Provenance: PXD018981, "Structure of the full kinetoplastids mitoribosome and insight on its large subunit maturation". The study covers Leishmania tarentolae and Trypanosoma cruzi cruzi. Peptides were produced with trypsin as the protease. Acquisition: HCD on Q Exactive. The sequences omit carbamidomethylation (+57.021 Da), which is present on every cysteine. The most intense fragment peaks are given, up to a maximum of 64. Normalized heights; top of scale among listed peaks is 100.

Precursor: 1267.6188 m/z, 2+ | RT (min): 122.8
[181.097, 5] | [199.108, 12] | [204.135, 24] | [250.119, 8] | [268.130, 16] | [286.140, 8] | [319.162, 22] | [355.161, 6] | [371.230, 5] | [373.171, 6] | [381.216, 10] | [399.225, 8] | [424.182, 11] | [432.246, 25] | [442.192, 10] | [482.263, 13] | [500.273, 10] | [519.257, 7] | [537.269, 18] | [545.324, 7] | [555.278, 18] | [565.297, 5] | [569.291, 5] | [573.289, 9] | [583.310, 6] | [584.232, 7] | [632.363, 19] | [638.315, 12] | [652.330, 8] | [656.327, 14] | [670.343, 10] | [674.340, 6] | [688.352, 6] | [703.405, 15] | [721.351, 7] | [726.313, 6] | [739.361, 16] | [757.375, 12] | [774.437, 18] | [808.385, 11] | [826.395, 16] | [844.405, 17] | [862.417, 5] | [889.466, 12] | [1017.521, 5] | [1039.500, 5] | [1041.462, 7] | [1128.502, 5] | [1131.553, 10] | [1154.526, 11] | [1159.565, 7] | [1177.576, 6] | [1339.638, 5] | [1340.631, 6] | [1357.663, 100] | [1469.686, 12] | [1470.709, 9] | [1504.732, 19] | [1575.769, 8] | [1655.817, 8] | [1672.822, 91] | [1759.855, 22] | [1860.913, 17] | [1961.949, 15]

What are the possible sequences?
SSPTSLTTSPAFPENQDAASIIDGK
Probability: 99%
Other contenders: none in contention

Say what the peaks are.
internal-PT-H2O = 181.097, internal-PT = 199.108, y2 = 204.135, internal-SPT-H2O = 268.130, internal-SPT = 286.140, y3 = 319.162, b4-H2O = 355.161, b4 = 373.171, internal-PTSL = 399.225, y4 = 432.246, b5-H2O = 442.192, internal-PTSLT = 500.273, b6-H2O = 555.278, b6 = 573.289, internal-PENQD = 584.232, y6 = 632.363, b7-H2O = 656.327, b7 = 674.340, y7 = 703.405, b8-H2O = 757.375, y8 = 774.437, b9-H2O = 844.405, b9 = 862.417, y9 = 889.466, y10 = 1017.521, b12-H2O = 1159.565, b12 = 1177.576, y13-NH3 = 1340.631, y13 = 1357.663, y14 = 1504.732, y15 = 1575.769, y16 = 1672.822, y17 = 1759.855, y18 = 1860.913, y19 = 1961.949

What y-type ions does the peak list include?
y2, y3, y4, y6, y7, y8, y9, y10, y13, y14, y15, y16, y17, y18 and y19.

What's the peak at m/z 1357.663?
m/z 1357.663 is labelled y13, which refers to the last 13 residues (PENQDAASIIDGK), charge 1+.

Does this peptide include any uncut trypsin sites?
Zero missed sites.